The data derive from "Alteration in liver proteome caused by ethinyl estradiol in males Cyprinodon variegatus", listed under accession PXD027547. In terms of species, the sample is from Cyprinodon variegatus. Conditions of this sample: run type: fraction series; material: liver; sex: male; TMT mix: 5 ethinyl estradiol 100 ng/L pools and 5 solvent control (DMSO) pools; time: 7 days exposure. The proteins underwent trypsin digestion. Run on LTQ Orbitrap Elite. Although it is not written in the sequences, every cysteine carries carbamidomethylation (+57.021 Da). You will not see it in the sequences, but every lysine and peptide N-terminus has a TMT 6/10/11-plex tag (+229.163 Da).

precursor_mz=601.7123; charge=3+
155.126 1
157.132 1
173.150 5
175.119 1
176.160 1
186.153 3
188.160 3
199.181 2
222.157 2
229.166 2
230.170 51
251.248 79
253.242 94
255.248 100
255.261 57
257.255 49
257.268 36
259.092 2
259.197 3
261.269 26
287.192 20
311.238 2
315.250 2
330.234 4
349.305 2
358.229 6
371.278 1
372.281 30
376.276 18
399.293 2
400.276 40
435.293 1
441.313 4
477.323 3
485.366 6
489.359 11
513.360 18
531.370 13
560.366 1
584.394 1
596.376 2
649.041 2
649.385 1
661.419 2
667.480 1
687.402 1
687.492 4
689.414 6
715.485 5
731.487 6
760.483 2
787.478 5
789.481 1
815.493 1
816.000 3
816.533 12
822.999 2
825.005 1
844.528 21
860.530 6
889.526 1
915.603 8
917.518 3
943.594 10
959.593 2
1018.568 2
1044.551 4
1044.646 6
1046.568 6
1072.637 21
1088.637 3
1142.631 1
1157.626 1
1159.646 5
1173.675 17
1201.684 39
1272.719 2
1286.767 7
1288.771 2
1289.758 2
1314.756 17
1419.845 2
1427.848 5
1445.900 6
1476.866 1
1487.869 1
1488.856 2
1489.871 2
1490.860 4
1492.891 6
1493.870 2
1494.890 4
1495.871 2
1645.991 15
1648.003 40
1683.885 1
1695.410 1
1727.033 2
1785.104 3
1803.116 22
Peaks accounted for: 376.276 y1+ +K, 489.359 y2+ +I, 731.487 y4+ +EL, 860.530 y5+ +E, 959.593 y6+ +V, 1088.637 y7+ +E, 1445.900 y8+ +K, 358.229 b1+ +Q, 715.485 b2+ +K, 844.528 b3+ +E, 943.594 b4+ +V, 1072.637 b5+ +E, 1201.684 b6+ +E, 1314.756 b7+ +L, 1427.848 b8+ +I, 330.234 a1+, 687.492 a2+, 816.533 a3+, 915.603 a4+, 1044.646 a5+, 1286.767 a7+, 1803.116 precursor+, 230.170 intact tag
Candidate: QKEVEELIK, high
Modifications: only the fixed ones | Backbone bonds with an ion: 8 of 8 | From protein: Proteasome subunit alpha type (A0A3Q2GBR2) | Residues: 230-238 | Organism: Cyprinodon variegatus | Neutral mass: 1802.115 Da | Order taken from the database: none